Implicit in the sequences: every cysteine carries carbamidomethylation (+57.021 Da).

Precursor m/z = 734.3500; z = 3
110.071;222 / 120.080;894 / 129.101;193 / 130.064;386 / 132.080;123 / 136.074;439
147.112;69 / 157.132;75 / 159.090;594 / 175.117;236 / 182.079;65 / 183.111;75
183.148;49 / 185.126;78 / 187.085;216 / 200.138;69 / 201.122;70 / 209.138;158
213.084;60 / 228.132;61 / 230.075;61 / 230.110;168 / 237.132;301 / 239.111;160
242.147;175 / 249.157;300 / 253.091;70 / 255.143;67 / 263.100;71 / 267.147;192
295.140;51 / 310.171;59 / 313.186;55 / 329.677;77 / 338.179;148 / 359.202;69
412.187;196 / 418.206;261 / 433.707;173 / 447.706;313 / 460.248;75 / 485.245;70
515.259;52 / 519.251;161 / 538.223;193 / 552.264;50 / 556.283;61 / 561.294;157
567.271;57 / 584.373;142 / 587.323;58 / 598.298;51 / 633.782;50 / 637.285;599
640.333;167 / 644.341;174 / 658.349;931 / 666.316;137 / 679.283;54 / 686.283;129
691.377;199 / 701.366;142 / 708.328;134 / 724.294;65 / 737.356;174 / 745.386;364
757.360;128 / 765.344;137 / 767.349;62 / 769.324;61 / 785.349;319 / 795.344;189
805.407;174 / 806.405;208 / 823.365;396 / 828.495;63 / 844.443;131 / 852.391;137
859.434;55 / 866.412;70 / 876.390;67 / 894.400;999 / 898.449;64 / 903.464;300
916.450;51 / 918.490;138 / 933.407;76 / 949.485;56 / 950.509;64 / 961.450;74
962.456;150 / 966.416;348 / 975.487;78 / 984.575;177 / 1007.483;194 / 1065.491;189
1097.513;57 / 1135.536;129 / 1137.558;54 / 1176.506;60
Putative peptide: VHDEGVWALQVNDAFTHVY with an M+1 precursor
Probability correct: 0.90
Alternatives: n/a
Chemical formula: C101H142N26O30; Calculated monoisotopic mass: 2199.0385 Da; Intensity explained: 49%; Cleavages seen: 14 of 18; Protein: WD repeat-containing protein 48 (WDR48, Q8TAF3); Protein's organism: Homo sapiens; Order not fixed by the main ion series: V1-H2, D3-G5, H17-V18
Interpreted peaks:
m/z 894.400: b8
m/z 120.080: F immonium
m/z 637.285: b6
m/z 159.090: W immonium
m/z 136.074: Y immonium
m/z 823.365: b7
m/z 966.416: y8
m/z 447.706: b8^2
m/z 237.132: b2
m/z 418.206: y3
m/z 110.071: H immonium
m/z 412.187: b7^2
m/z 1007.483: b9
m/z 538.223: b5
m/z 1065.491: y9
m/z 242.147: LQ internal
m/z 737.356: y6
m/z 519.251: y4
m/z 239.111: TH internal
m/z 209.138: a2
m/z 338.179: THV internal
m/z 852.391: y7
m/z 666.316: y5
m/z 1135.536: b10
m/z 185.126: AL internal
m/z 157.132: AL-CO internal
m/z 485.245: FTHV internal
m/z 866.412: a8
m/z 253.091: HD internal
m/z 200.138: QV-CO internal
m/z 876.390: b8-H2O
m/z 182.079: y1
m/z 230.075: ND internal
m/z 228.132: QV internal
m/z 1176.506: y10-NH3
m/z 313.186: ALQ internal

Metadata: The sample originates from Homo sapiens. Fragmentation technique: HCD.